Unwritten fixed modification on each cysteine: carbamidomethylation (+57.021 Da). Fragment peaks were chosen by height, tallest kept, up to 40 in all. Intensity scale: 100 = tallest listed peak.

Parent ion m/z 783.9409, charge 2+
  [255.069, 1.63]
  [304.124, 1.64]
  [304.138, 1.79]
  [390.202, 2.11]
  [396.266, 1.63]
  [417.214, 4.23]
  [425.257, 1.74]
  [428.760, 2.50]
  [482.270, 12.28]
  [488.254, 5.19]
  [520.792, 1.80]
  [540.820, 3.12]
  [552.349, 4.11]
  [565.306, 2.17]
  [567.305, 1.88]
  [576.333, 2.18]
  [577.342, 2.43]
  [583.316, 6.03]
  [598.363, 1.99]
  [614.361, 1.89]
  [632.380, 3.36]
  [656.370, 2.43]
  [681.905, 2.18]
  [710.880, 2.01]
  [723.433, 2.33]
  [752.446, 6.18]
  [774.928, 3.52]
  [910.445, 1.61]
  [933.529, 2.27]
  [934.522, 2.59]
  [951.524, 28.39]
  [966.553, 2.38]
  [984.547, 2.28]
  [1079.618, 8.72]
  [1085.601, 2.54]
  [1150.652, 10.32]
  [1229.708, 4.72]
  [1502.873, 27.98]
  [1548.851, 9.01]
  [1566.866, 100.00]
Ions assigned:
| m/z | ion |
|---|---|
| 417.214 | b4 |
| 482.270 | y4 |
| 488.254 | b5 |
| 552.349 | b6-CH4SO |
| 565.306 | y5-H2O |
| 583.316 | y5 |
| 632.380 | y12²⁺ |
| 681.905 | y13²⁺ |
| 710.880 | b14²⁺ |
| 774.928 | p-H2O²⁺ |
| 951.524 | y9 |
| 966.553 | b10-H2O |
| 984.547 | b10 |
| 1079.618 | y10 |
| 1085.601 | b11 |
| 1150.652 | y11 |
| 1566.866 | p |
Candidate sequences: {"GM[Oxidation]VLAKPGTITPHTK": "99%"}
PTMs: oxidation on M2 | Elemental formula: C69H119N19O20S | Precursor error: +4.7 ppm | Bonds covered: 8 of 14 | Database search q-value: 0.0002 | Neutral mass: 1565.867 Da | Residues whose order the peaks leave open: G1-M2, P7-I10, P12-T14

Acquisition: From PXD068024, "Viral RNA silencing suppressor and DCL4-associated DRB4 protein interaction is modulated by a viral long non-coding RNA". The sample analysed here came from Nicotiana benthamiana. The sample: material: leaf; treatment: TurboID-EYFP-p14 (bait); extract: streptavidin enrichment of biotinylated proteins; dose: 200 µM biotin; time: 40 h post-infiltration plus 6 h biotin; method: timsTOF Pro 2, DDA. Cleavage enzyme: trypsin.